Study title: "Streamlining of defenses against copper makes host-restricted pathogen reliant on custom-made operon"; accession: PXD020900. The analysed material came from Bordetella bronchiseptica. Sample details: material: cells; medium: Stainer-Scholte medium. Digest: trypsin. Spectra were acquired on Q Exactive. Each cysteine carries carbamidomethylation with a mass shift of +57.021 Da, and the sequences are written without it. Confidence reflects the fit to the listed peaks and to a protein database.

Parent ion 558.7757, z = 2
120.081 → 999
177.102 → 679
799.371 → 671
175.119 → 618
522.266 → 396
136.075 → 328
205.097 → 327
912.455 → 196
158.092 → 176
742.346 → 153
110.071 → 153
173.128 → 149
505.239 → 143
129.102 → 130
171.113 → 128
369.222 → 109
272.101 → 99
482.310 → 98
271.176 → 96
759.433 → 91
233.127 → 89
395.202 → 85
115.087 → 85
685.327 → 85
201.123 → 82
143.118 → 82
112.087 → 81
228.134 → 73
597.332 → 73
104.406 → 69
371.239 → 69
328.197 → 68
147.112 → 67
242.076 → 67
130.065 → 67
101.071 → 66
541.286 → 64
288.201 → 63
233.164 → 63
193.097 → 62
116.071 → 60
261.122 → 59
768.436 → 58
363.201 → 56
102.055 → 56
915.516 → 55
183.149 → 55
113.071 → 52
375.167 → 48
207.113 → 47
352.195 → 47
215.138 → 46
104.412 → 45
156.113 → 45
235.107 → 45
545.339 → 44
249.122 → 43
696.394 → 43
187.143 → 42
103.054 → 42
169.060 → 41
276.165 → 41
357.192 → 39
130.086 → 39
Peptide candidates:
1) GFLGGYPYSR | 99%
Elemental formula: C53H73N13O14
Intensity explained: 64%
Bond coverage: 6 of 9
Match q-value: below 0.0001
Protein match: TldD/PmbA family protein (L490_4180, A0ABR4RII5)
Protein positions: 177-186
Peaks accounted for:
* 112.09 = immonium R-NH3
* 120.08 = immonium F
* 136.08 = immonium Y
* 143.12 = internal LG-CO
* 158.09 = y1-NH3
* 171.11 = internal LG
* 175.12 = y1
* 177.10 = a2
* 205.10 = b2
* 228.13 = internal LGG
* 233.13 = internal YP-CO
* 261.12 = internal YP
* 357.19 = b4-H2O
* 375.17 = internal GGYP
* 505.24 = y4-NH3
* 522.27 = y4
* 685.33 = y5
* 742.35 = y6
* 799.37 = y7
* 912.46 = y8